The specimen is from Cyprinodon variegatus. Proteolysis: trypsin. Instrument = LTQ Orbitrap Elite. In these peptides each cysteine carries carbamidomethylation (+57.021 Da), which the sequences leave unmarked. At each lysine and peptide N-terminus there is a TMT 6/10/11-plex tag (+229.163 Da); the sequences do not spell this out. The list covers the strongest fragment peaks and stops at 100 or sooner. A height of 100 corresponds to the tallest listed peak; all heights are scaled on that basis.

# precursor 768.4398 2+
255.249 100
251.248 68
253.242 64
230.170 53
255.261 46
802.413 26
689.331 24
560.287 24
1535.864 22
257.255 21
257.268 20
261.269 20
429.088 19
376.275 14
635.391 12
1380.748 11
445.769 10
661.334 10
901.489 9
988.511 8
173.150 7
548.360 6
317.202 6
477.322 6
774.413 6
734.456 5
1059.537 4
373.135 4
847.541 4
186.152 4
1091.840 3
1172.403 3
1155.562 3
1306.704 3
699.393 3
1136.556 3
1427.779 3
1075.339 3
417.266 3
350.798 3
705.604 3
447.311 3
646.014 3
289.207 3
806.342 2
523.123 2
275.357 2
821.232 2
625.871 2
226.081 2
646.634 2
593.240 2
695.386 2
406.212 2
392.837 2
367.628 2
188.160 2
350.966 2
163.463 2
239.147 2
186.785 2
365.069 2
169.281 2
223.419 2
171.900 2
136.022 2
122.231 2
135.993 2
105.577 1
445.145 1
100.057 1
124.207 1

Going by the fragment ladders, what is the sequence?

Neutral mass 1534.865 Da (precursor m/z 768.4398, 2+).

y series from the C-terminal end, starting value H2O + H+ (19.018):
y1 376.275: +357.257 = K(+229.16)
y2 477.322: +101.047 = T
y3 548.360: +71.038 = A
y4 635.391: +87.031 = S
y5 734.456: +99.065 = V
y6 847.541: +113.085 = L/I
From the final y ion to the full peptide (MH+): 688.33 = residues left unassigned

Take a proton (1.007) as the start and read the b series from the N-terminus:
b1 317.202: +316.195 = S with the terminal +229.16
b3 560.287: +243.085 = possibly D + Q, or E + N, or G + W
b4 689.331: +129.044 = E
b5 802.413: +113.082 = L/I
b6 901.489: +99.076 = V
b7 988.511: +87.022 = S
(MH+ - H2O) less the final b ion: 529.35 = residues left unassigned

The steps fix S{243.085}ELVSATK, where a mass stands for residues that they leave open. Read L as L or I.

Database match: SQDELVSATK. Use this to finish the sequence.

- QD: calculated 243.086, observed 243.085
Total: 1534.861 Da calculated, 1534.865 Da from the precursor.

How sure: 0.99
Peaks accounted for: {"230.170": "tag ion", "289.207": "a1", "317.202": "b1", "373.135": "int QDE", "376.275": "y1", "417.266": "a2", "477.322": "y2", "548.360": "y3", "560.287": "b3", "635.391": "y4", "661.334": "a4", "689.331": "b4", "734.456": "y5", "774.413": "a5", "802.413": "b5", "847.541": "y6", "901.489": "b6", "988.511": "b7", "1535.864": "p"}